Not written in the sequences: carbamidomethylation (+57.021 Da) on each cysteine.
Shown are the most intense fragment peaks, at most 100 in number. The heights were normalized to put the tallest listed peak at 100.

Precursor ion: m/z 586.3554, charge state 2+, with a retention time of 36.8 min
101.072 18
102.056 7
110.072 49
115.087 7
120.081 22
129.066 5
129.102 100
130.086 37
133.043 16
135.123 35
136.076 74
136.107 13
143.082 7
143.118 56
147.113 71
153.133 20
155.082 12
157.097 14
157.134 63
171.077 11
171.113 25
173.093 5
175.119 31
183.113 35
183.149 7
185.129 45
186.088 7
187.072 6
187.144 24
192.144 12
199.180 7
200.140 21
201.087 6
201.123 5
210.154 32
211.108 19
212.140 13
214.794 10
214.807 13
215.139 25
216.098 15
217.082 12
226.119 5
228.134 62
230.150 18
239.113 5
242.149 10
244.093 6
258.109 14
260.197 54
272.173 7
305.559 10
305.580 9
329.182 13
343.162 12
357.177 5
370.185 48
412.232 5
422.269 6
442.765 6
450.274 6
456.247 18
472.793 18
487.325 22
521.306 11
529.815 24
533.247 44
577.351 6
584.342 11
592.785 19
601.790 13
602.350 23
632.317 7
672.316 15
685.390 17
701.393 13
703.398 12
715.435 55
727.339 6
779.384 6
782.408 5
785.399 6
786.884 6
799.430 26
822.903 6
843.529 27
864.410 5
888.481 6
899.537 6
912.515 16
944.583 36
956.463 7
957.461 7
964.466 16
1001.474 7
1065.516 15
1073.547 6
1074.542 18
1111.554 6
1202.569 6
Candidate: LNTKLDNILK
Estimated probability: 99%
Elemental formula: C52H94N14O16 | Calculated mass: 1170.6972 Da | Share of listed intensity explained: 38% | Cleavages seen: 9 of 9 | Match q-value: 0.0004 | Protein match: Matrilin-3 (Matn3, O35701) | Location: 460-469 | Residues whose order the peaks leave open: none
Ion assignments: 147.113 = y1, 260.197 = y2, 487.325 = y4, 602.350 = y5, 715.435 = y6, 843.529 = y7, 422.269 = y7++, 944.583 = y8, 472.793 = y8++, 529.815 = y9++, 228.134 = b2, 329.182 = b3, 685.390 = b6, 799.430 = b7, 912.515 = b8, 129.102 = y1-H2O, 130.086 = y1-NH3, 584.342 = y5-H2O, 521.306 = y9-NH3++, 211.108 = b2-NH3, 782.408 = b7-NH3, 200.140 = a2, 577.351 = prec-H2O++, 343.162 = internal LDN, 456.247 = internal LDNI

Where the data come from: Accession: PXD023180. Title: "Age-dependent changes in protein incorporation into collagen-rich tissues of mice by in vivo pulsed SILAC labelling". Biological source: Mus musculus. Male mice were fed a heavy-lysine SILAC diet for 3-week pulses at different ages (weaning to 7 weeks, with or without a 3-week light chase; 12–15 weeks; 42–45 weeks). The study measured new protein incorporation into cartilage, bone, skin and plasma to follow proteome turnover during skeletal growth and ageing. Recorded for this sample: treatment: pulsed SILAC heavy lysine diet. Proteolysis: trypsin. The fragments were produced by HCD.